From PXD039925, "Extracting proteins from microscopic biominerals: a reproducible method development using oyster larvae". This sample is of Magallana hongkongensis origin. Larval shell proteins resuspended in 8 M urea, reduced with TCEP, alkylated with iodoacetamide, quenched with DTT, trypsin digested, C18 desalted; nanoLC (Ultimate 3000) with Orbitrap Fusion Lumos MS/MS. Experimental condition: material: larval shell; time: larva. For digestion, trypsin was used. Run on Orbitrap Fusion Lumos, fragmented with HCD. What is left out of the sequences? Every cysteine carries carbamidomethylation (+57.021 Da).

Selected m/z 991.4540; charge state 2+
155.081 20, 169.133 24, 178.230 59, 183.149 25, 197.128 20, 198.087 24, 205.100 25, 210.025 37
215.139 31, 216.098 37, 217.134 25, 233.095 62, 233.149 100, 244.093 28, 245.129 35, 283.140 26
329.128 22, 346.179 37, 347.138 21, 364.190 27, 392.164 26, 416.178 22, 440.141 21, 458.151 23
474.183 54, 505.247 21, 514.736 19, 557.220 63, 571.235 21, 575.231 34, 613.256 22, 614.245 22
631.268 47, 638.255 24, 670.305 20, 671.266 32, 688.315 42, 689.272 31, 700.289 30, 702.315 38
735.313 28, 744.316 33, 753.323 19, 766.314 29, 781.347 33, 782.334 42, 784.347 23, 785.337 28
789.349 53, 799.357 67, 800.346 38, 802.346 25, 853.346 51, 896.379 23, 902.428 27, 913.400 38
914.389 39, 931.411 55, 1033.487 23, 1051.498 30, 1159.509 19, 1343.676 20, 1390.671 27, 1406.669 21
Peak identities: 155.081: b_2-H2O; 215.139: y_2-H2O; 233.149: y_2; 283.140: b_3-H2O; 329.128: internal-MNT-H2O; 346.179: y_3-H2O; 347.138: internal-MNT; 364.190: y_3; 416.178: b_4; 474.183: internal-NPMM; 575.231: internal-PMMNT; 613.256: b_6-H2O; 614.245: b_6-NH3; 631.268: b_6; 688.315: internal-PMMNTL; 700.289: b_7-H2O; 799.357: b_8-H2O; 800.346: b_8-NH3; 913.400: b_9-H2O; 914.389: b_9-NH3; 931.411: b_9; 1033.487: y_9-H2O; 1051.498: y_9; 1159.509: b_11
Proposed peptide: ATQDNTSVNPMMNTLMTL
Confidence: probable
Not ruled out: none found
Elemental formula: C80H136N22O30S3; Precursor error: -1.0 ppm; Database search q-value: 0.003; Precursor neutral mass: 1980.893 Da; Termini: one end was not made by the enzyme